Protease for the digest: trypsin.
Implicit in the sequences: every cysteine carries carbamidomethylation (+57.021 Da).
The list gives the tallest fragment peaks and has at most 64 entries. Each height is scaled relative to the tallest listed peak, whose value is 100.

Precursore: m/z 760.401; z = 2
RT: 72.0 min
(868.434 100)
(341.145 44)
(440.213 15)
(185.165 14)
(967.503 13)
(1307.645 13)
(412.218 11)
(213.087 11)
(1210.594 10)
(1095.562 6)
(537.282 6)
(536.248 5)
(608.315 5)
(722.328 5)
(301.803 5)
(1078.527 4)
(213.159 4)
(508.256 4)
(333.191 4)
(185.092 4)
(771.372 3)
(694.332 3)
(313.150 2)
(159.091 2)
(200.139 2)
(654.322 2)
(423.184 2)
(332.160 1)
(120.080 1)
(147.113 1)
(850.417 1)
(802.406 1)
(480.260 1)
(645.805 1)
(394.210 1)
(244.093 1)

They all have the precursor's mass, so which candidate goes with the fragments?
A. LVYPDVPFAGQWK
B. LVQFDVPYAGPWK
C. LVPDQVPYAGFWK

Candidate C: LVPDQVPYAGFWK. How many b and y ions does each candidate match? 5 for A, 5 for B and 13 for C.

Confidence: very strong, 99%
Assignments:
- 868.434: y7
- 341.145: internal PDQ
- 440.213: internal VPDQ
- 185.165: a2
- 967.503: y8
- 1307.645: y11
- 213.087: internal PD
- 1210.594: y10
- 1095.562: y9
- 537.282: y4
- 536.248: internal PYAGF
- 608.315: y5
- 722.328: internal PYAGFW
- 1078.527: y9-NH3
- 213.159: b2
- 333.191: y2
- 185.092: internal PD-CO
- 771.372: y6
- 159.091: Imm-W
- 654.322: y11²⁺
- 332.160: internal PYA
- 120.080: Imm-F
- 147.113: y1
- 480.260: y3
- 645.805: y11-NH3²⁺
- 244.093: internal DQ